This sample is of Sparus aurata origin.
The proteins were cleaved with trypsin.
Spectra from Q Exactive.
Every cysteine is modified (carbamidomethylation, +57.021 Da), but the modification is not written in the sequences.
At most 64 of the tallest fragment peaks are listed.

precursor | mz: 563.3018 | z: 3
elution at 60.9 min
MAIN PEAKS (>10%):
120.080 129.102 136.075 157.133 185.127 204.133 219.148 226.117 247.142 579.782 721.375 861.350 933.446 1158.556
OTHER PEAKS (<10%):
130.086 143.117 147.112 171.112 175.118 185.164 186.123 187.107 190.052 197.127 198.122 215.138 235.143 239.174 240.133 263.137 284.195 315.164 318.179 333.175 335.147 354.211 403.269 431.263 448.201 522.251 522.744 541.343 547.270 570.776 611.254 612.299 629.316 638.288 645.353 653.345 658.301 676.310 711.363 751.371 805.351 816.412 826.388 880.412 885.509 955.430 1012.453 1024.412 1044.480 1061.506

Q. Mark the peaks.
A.
y1	147.112
y2	204.133
y3	333.175
y4	448.201
y5	547.270
y6	676.310
y7	805.351
y8	933.446
y9	1061.506
y10	1158.556
y10²⁺	579.782
y11²⁺	629.316
y13²⁺	721.375
b2	247.142
b3	318.179
b4	431.263
y1-H2O	129.102
y1-NH3	130.086
y2-H2O	186.123
y2-NH3	187.107
y3-H2O	315.164
y6-H2O	658.301
y9-NH3	1044.480
y9-H2O²⁺	522.251
y9-NH3²⁺	522.744
y10-H2O²⁺	570.776
a2	219.148
a4	403.269
internal-VA-CO	143.117
internal-AL-CO	157.133
internal-VA	171.112
internal-AL	185.127
internal-VP	197.127
internal-PQ-CO	198.122
internal-PQ	226.117
internal-VAL	284.195
internal-PQK	354.211
internal-PQKEE	612.299
internal-PQKEEV	711.363
immonium F	120.080

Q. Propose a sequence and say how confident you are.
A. FVALVPQKEEVDEGK
Estimated confidence: very high

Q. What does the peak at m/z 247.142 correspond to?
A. m/z 247.142 is labelled b2, which refers to the first 2 residues (FV), charge 1+.